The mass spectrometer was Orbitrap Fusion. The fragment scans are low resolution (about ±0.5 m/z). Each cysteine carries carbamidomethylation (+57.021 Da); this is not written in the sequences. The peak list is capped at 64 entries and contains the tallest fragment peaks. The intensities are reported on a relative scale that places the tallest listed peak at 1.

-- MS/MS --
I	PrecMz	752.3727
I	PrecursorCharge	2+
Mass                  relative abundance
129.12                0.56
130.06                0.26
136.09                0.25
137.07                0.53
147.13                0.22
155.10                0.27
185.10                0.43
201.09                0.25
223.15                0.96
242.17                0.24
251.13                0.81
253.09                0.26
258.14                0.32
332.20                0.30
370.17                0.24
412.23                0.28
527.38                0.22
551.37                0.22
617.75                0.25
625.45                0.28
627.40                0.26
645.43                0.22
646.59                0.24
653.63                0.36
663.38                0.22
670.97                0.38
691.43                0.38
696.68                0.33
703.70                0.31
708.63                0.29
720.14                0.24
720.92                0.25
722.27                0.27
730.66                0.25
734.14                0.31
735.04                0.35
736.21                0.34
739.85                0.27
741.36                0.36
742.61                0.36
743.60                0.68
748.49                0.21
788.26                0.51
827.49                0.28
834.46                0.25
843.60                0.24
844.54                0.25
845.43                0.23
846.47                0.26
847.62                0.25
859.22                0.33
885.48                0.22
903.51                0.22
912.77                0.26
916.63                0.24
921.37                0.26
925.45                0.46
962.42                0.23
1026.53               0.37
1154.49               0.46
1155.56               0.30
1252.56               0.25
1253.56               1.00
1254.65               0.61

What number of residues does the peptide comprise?
Residue count: 11.

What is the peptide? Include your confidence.
HLVQTHYYNYR(+10) (prob. 0.99)

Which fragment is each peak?
1253.56: y9, 223.15: a2, 251.13: b2, 743.60: precursor-H2O++, 1254.65: y9 isotope, 788.26: y5, 1154.49: y8, 925.45: y6, 185.10: y1, 1026.53: y7, 332.20: b3-H2O, 1155.56: y8 isotope, 627.40: y9++, 136.09: imm. Y

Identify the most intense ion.
The ion observed at m/z 1253.56 is y9. It represents the last 9 residues (VQTHYYNYR), charge 1+.

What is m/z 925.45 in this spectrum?
The peak at m/z 925.45 comes from y6, that is, the last 6 residues (HYYNYR), charge 1+.